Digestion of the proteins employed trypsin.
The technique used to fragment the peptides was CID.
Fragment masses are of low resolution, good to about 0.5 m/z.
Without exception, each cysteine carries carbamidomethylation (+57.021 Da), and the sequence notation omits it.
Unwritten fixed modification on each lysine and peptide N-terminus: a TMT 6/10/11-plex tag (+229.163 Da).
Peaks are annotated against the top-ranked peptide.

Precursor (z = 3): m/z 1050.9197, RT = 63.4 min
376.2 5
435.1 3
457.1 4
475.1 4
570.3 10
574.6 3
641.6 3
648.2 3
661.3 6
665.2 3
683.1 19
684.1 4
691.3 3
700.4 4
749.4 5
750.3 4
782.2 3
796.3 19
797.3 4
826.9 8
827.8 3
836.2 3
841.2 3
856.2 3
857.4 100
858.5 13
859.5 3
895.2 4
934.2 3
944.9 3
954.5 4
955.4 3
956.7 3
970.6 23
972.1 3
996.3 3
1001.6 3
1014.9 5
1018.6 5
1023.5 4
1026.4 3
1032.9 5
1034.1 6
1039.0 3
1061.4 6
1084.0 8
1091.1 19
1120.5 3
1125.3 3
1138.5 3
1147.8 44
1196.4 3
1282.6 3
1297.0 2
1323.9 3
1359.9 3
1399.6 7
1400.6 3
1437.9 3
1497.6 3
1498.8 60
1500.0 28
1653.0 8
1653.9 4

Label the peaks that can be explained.
| m/z | ion |
|---|---|
| 376.2 | y1 |
| 475.1 | y2 |
| 661.3 | y4 |
| 857.4 | y6 |
| 970.6 | y7 |
| 1653.0 | y13 |
| 826.9 | y13 2+ |
| 457.1 | b2 |
| 570.3 | b3 |
| 1061.4 | b7 |
| 1399.6 | b10 |
| 1498.8 | b11 |
| 1091.1 | b17 2+ |
| 1147.8 | b18 2+ |
| 858.5 | y6 isotope |
| 1400.6 | b10 isotope |
| 1653.9 | y13 isotope |

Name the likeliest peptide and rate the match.
INISEDCPQLVPTEEILIPVGEVK (99%)

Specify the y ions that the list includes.
y1, y2, y4, y6, y7 and y13.

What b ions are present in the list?
b2, b3, b7, b10, b11, b17 and b18.

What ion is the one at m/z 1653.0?
It is y13 at m/z 1653.0: the last 13 residues (PTEEILIPVGEVK), charge 1+.